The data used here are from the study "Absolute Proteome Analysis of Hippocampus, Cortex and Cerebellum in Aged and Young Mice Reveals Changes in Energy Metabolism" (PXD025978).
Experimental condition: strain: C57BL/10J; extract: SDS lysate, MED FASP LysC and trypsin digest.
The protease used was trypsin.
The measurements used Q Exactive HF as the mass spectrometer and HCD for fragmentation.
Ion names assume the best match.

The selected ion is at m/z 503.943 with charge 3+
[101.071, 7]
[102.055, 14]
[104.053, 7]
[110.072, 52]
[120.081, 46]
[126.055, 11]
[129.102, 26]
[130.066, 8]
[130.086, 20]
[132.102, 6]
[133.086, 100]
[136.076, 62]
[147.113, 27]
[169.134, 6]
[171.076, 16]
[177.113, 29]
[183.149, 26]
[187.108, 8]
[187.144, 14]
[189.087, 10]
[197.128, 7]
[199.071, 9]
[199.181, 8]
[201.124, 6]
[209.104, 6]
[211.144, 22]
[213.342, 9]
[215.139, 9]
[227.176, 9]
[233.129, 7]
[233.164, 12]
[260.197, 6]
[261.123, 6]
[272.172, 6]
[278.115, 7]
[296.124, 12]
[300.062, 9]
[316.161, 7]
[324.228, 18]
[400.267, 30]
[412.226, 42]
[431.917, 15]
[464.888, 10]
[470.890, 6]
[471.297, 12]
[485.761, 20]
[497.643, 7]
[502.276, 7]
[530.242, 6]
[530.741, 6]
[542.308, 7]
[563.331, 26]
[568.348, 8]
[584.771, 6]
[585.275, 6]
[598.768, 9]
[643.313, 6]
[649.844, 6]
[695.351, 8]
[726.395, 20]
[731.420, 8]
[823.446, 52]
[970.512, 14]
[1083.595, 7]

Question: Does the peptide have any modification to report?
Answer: No, there is none to report.

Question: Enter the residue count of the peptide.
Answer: 12 residues long.

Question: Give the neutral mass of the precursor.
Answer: 1508.807 Da, found by subtracting 1.00728 from the m/z and multiplying the difference by 3.

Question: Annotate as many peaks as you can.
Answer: 147.113 -> y1; 400.267 -> y3; 563.331 -> y4; 726.395 -> y5; 823.446 -> y6; 412.226 -> y6(2+); 970.512 -> y7; 485.761 -> y7(2+); 1083.595 -> y8; 542.308 -> y8(2+); 431.917 -> y10(3+); 129.102 -> y1-H2O; 130.086 -> y1-NH3; 199.071 -> b2-H2O; 296.124 -> b3-H2O; 102.055 -> a1; 189.087 -> a2; 183.149 -> internal PL-CO; 199.181 -> internal LL-CO; 211.144 -> internal PL; 227.176 -> internal LL; 233.129 -> internal PY-CO; 261.123 -> internal PY; 324.228 -> internal PLL; 471.297 -> internal PLLF; 568.348 -> internal PLLFP; 120.081 -> imm F; 136.076 -> imm Y

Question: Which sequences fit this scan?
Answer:
  ESPLLFPYYPRK, probability 0.99